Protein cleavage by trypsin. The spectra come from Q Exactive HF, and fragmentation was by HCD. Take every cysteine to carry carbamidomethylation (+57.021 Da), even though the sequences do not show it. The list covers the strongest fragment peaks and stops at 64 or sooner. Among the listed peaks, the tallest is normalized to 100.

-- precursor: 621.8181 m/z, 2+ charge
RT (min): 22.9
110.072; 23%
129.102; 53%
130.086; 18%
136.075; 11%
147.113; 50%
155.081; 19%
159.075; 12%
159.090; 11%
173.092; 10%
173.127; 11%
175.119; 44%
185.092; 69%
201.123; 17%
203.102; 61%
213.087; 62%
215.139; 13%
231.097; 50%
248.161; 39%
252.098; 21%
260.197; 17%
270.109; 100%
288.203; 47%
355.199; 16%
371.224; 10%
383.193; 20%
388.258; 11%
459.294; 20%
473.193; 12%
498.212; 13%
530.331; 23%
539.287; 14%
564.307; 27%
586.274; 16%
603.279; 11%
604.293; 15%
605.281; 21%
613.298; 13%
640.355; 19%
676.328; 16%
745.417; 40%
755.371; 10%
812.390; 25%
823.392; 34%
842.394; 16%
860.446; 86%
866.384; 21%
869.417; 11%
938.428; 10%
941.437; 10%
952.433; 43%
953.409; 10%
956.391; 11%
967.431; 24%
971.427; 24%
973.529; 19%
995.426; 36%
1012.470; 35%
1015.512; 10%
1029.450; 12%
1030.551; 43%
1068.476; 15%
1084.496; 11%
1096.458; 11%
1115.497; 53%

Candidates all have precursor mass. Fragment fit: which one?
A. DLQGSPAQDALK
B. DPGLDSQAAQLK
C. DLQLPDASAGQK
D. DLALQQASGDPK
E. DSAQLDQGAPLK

Answer: B

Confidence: high, 99%
Fragment ions: 147.113 -> y1 +K | 260.197 -> y2 +L | 388.258 -> y3 +Q | 459.294 -> y4 +A | 530.331 -> y5 +A | 745.417 -> y7 +SQ | 860.446 -> y8 +D | 973.529 -> y9 +L | 1030.551 -> y10 +G | 564.307 -> y11²⁺ +P | 213.087 -> b2 +DP | 270.109 -> b3 +G | 383.193 -> b4 +L | 498.212 -> b5 +D | 129.102 -> y1-H2O | 130.086 -> y1-NH3 | 371.224 -> y3-NH3 | 252.098 -> b3-H2O | 185.092 -> a2 | 355.199 -> a4 | 613.298 -> precursor-NH3²⁺
Probable co-eluting peptide: TEAESWYQTK (2+), giving 231.097 -> b2 | 248.161 -> y2 | 812.390 -> y6 | 941.437 -> y7 | 1012.470 -> y8 | 1096.458 -> b9